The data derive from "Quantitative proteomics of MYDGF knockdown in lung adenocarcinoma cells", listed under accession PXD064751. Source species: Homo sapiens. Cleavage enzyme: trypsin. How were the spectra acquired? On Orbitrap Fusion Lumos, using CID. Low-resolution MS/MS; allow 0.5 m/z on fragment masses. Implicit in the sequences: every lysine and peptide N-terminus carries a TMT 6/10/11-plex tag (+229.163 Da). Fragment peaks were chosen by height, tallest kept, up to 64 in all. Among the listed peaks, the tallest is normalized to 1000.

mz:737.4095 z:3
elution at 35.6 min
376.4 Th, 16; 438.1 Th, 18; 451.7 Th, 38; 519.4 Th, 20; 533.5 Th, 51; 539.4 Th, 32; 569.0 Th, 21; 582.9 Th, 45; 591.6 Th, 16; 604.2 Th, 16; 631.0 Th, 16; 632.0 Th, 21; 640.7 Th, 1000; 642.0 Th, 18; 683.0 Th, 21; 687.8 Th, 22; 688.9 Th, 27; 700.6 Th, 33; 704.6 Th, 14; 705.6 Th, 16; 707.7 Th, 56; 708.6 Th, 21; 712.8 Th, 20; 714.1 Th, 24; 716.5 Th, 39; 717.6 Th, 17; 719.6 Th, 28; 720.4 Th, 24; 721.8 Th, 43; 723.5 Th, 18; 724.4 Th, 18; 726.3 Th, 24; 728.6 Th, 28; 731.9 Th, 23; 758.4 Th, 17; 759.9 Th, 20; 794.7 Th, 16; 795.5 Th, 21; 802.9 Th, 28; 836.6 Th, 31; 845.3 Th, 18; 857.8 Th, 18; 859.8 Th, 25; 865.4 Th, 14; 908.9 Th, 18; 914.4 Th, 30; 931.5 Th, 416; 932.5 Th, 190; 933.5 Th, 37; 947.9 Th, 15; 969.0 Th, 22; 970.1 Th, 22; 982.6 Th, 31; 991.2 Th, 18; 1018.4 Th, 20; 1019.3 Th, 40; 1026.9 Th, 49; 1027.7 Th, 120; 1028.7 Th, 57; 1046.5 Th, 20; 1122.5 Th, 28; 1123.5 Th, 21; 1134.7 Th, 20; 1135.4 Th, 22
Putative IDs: {"SVKEYVDPNNIFGNR": "secure"}
Formula: C93[13C]8H158N24[15N]2O29
Calculated monoisotopic mass: 2209.1897 Da
Bond coverage: 4 of 14
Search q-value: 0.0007
Interpreted peaks:
y8: 931.5
y9: 1046.5
b7(2+): 640.7
b8(2+): 688.9
b10(2+): 802.9
y8 13C: 932.5